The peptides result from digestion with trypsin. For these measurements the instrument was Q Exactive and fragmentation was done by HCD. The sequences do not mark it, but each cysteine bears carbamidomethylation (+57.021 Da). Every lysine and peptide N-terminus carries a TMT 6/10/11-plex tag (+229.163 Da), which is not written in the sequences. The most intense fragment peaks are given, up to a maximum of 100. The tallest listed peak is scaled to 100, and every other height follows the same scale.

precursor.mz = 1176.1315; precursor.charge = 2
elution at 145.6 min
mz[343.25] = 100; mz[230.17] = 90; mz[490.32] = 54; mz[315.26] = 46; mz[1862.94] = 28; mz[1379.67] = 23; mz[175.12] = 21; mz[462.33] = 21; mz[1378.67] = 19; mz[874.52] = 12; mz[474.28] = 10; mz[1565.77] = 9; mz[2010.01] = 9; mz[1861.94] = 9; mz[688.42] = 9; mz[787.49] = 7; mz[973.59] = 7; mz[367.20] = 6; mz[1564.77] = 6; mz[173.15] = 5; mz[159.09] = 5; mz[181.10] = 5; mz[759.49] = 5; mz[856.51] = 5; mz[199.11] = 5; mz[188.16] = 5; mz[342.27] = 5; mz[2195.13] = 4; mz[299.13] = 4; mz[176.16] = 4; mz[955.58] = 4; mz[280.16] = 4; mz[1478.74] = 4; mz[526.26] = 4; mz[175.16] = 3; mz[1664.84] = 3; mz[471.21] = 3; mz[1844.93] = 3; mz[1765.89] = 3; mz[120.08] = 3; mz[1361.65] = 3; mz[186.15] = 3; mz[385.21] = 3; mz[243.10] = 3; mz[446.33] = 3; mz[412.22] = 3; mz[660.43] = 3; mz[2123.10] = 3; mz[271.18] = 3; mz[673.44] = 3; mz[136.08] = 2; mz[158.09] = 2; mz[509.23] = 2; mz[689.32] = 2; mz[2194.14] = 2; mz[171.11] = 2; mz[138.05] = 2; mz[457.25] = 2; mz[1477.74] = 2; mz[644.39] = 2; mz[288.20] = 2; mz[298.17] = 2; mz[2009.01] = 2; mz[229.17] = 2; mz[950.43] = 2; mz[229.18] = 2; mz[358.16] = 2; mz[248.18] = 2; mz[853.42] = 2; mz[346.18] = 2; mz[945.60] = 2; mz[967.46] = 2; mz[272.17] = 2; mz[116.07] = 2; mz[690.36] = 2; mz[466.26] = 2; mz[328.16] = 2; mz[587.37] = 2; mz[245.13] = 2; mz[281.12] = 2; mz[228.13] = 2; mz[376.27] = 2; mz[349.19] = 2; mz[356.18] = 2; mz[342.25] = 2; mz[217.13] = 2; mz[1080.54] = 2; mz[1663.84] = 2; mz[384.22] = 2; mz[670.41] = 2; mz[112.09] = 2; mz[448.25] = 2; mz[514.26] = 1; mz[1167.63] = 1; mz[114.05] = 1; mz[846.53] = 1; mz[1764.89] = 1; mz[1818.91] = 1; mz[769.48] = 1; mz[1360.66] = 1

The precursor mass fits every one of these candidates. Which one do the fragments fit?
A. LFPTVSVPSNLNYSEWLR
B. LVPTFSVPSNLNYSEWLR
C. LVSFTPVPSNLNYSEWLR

A - LFPTVSVPSNLNYSEWLR.

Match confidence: 99%
Fragment annotation:
  112.09 imm R-NH3
  120.08 imm F
  136.08 imm Y
  158.09 y1-NH3
  159.09 imm W
  171.11 int. PT-CO
  175.12 y1
  181.10 int. PT-H2O
  199.11 int. PT
  217.13 int. FP-CO
  228.13 int. NL
  230.17 cleaved tag
  245.13 int. FP
  271.18 y2-NH3
  280.16 int. PTV-H2O
  281.12 int. PSN-H2O
  288.20 y2
  298.17 int. PTV
  299.13 int. PSN
  315.26 a1
  328.16 int. FPT-H2O
  343.25 b1
  346.18 int. FPT
  385.21 int. PTVS
  412.22 int. PSNL
  457.25 y3-NH3
  462.33 a2
  474.28 y3
  490.32 b2
  526.26 int. PSNLN
  587.37 b3
  660.43 a4
  670.41 b4-H2O
  688.42 b4
  689.32 int. PSNLNY
  759.49 a5
  769.48 b5-H2O
  787.49 b5
  846.53 a6
  853.42 y6
  856.51 b6-H2O
  874.52 b6
  945.60 a7
  950.43 y7-NH3
  955.58 b7-H2O
  967.46 y7
  973.59 b7
  1080.54 y8
  1167.63 precursor-NH3++
  1360.66 y11-H2O
  1361.65 y11-NH3
  1378.67 y11
  1379.67 y11 13C
  1477.74 y12
  1478.74 y12 13C
  1564.77 y13
  1565.77 y13 13C
  1663.84 y14
  1764.89 y15
  1861.94 y16
  2009.01 y17